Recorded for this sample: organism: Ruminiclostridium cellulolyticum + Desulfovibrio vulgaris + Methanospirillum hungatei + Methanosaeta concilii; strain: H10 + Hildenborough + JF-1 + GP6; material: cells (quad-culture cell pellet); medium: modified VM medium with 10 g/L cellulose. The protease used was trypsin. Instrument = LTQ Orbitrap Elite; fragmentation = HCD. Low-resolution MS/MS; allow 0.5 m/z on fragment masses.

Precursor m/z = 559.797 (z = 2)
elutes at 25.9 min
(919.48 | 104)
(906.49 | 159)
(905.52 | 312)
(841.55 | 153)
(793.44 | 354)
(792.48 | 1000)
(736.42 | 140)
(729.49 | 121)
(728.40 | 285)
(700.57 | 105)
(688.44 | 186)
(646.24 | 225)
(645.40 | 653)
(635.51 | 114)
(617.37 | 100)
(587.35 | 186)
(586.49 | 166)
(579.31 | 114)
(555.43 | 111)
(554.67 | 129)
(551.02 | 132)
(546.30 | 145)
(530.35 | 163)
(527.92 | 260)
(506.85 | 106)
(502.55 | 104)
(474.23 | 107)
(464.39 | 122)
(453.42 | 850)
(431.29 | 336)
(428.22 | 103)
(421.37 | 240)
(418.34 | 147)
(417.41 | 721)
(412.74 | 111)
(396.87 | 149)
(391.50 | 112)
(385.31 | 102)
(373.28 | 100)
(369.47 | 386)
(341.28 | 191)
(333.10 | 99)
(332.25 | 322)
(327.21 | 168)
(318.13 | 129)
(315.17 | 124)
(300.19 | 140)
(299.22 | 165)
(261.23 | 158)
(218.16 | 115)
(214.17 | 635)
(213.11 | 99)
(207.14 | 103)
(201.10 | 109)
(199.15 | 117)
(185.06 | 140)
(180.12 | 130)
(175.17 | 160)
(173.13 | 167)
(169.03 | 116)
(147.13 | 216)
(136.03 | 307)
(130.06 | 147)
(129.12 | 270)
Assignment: GGVIM(+15.99)DVVNAK
ID confidence: 0.99
Lower-ranked matches: none close
Calculated mass: 1117.5801 Da; Backbone bonds with an ion: 8 of 10; Source protein: Pyridoxal 5'-phosphate synthase subunit PdxS (pdxS, B8I363); Measured neutral mass: 1117.579 Da
Marked peaks:
ion	m/z
y1	147.13
y2	218.16
y3	332.25
y4	431.29
y5	530.35
y6	645.40
y7	792.48
y7++	396.87
y8	905.52
y8++	453.42
b3	214.17
b4	327.21
b5	474.23
b7	688.44
y1-H2O	129.12
y3-NH3	315.17
a4	299.22
parent-H2O++	551.02
y6 iso1	646.24
y7 iso1	793.44
y8 iso1	906.49